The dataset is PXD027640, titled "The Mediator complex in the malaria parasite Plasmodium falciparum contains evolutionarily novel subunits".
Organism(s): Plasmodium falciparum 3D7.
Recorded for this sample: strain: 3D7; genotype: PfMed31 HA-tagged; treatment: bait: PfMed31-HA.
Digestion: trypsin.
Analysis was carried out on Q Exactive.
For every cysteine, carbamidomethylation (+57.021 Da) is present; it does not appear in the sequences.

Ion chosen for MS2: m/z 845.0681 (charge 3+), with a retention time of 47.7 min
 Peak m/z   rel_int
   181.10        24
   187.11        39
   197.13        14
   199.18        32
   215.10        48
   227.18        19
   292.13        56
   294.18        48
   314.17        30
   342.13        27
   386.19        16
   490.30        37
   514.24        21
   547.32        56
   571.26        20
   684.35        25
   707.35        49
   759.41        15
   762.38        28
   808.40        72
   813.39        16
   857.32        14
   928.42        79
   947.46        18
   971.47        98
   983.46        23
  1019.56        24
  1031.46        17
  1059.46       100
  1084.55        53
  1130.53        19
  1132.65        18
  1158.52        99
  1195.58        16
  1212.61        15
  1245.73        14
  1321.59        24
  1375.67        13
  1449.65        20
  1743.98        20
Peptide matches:
* YNVHGIEDMVYQLYTCGPVFK | firm
Monoisotopic mass: 2532.1818 Da; Error: +0.3 ppm; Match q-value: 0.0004; Protein's organism: Plasmodium falciparum; Neutral mass: 2532.182 Da
Ions assigned: 1059.46 b9 | 1158.52 b10 | 971.47 y8 | 928.42 b8 | 808.40 y7 | 547.32 y5 | 292.13 internal-YQ | 1084.55 y9 | 707.35 y6 | 294.18 y2 | 490.30 y4 | 684.35 b6 | 1321.59 b11 | 514.24 b4 | 571.26 b5 | 1449.65 b12 | 1130.53 a10 | 1031.46 a9 | 1195.58 y10-NH3 | 813.39 b7 | 1212.61 y10 | 197.13 y3++ | 1375.67 y11
Likely interfering peptide: LISPEDMPSNSIILFLENNVKR (3+), giving 227.18 b2 | 759.41 y6 | 1019.56 y8 | 1132.65 y9 | 1245.73 y10 | 1743.98 y15